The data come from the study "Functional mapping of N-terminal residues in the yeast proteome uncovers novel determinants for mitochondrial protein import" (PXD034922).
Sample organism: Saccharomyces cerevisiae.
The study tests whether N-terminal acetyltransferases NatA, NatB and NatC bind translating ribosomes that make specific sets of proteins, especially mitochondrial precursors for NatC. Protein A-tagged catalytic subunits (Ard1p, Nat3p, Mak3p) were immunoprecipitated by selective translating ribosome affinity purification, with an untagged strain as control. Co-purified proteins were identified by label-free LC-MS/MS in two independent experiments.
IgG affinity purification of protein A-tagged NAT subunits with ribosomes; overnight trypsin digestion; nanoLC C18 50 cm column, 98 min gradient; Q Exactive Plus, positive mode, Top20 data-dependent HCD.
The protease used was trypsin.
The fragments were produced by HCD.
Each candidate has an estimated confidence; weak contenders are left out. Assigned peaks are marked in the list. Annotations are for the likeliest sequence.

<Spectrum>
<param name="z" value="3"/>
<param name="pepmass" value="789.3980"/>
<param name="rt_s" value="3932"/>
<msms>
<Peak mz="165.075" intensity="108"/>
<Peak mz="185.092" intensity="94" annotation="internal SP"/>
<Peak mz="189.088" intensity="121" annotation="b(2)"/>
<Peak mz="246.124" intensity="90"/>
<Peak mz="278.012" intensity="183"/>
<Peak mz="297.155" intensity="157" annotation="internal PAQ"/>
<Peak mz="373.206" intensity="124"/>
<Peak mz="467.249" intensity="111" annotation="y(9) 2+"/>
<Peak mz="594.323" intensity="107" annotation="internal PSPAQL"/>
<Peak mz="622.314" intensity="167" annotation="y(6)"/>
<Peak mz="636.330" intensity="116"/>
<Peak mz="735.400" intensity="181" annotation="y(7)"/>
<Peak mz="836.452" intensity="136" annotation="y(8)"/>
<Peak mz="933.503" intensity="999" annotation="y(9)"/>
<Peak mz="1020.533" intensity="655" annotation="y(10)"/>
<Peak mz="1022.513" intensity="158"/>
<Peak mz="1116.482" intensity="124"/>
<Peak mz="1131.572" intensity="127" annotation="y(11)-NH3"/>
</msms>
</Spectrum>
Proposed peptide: TSPSPAQLYSWQSPTLSFSGPK
Conf.: probable
Modifications: none; Formula: C108H160N26O34; Monoisotopic mass: 2365.1590 Da; Matched intensity: 76%; Bond coverage: 6 of 21; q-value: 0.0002; Protein's organism: Saccharomyces cerevisiae; Stretches of unproven order: T1-S2, P3-Q12, S17-K22